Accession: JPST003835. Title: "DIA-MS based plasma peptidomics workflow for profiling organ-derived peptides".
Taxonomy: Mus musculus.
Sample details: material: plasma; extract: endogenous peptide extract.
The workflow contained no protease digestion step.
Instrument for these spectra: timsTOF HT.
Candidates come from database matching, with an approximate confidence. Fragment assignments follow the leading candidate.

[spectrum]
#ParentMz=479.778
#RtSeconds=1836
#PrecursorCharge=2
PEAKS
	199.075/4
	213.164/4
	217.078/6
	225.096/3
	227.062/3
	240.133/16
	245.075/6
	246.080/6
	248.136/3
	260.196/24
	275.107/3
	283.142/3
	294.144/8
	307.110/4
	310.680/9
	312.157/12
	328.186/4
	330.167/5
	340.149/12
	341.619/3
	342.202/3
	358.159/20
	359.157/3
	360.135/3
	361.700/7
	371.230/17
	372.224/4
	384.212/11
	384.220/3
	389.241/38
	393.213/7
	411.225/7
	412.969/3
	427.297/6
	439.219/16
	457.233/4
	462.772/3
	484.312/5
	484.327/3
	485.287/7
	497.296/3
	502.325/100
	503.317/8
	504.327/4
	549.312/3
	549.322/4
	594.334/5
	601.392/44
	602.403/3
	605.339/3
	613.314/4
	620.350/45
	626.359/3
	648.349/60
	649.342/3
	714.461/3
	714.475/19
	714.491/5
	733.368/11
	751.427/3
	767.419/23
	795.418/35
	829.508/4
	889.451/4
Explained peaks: 502.325 (y4) | 601.392 (y5) | 389.241 (y3) | 260.196 (y2) | 358.159 (b3) | 714.475 (y6) | 371.230 (y3-H2O) | 439.219 (b4-H2O) | 340.149 (b3-H2O) | 217.078 (a2) | 245.075 (b2) | 330.167 (a3) | 484.312 (y4-H2O) | 328.186 (DLV internal) | 457.233 (b4) | 829.508 (y7) | 227.062 (b2-H2O) | 342.202 (VLE internal)
Rank 1: EDLVLEKL [confident]
Formula: C43H75N9O15
Calculated mass: 957.5383 Da
Bond coverage: 6 of 7
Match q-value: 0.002
Observed mass: 957.541 Da
Residues the ladder does not order: K7-L8